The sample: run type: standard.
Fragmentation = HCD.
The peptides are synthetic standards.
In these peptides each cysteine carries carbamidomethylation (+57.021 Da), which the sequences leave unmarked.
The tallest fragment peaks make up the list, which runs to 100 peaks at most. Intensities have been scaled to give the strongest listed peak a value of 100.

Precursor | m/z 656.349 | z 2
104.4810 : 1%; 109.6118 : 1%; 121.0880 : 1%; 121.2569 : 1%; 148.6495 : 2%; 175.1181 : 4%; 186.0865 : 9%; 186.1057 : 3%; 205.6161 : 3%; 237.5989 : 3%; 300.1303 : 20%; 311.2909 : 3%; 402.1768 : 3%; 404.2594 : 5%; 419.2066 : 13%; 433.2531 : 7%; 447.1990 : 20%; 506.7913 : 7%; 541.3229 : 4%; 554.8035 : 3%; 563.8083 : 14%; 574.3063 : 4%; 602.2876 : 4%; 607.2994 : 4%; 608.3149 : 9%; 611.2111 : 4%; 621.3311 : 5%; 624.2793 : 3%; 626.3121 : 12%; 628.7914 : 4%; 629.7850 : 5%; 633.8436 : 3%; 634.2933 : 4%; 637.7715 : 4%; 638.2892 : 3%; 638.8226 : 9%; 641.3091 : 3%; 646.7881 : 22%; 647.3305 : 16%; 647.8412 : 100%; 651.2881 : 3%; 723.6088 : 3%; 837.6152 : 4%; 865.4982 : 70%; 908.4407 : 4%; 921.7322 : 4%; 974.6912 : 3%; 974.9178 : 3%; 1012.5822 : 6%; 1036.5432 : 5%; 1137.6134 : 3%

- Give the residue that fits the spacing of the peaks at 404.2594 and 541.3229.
  The spacing of 137.0635 matches histidine (H), whose residue mass is 137.0589.

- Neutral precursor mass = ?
  Mass (neutral) 1310.683 Da, computed as (m/z − 1.00728) × 2.

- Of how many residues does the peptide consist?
  Length: 11 residues.

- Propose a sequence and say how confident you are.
  - ANNFPINHKTR: very strong, 99%

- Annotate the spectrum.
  {"175.1181": "y1", "186.0865": "b2", "300.1303": "b3", "404.2594": "y3", "419.2066": "a4", "433.2531": "y7(2+)", "447.1990": "b4", "506.7913": "y8(2+)", "541.3229": "y4", "554.8035": "y9-18(2+)", "563.8083": "y9(2+)", "647.8412": "parent-17(2+)", "865.4982": "y7", "908.4407": "b8", "1012.5822": "y8", "1036.5432": "b9"}

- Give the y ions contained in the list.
  y1, y3, y4, y7, y8 and y9.

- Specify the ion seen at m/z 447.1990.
  The ion at m/z 447.1990 is b4, corresponding to the first 4 residues (ANNF), charge 1+.

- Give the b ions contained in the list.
  b2, b3, b4, b8 and b9.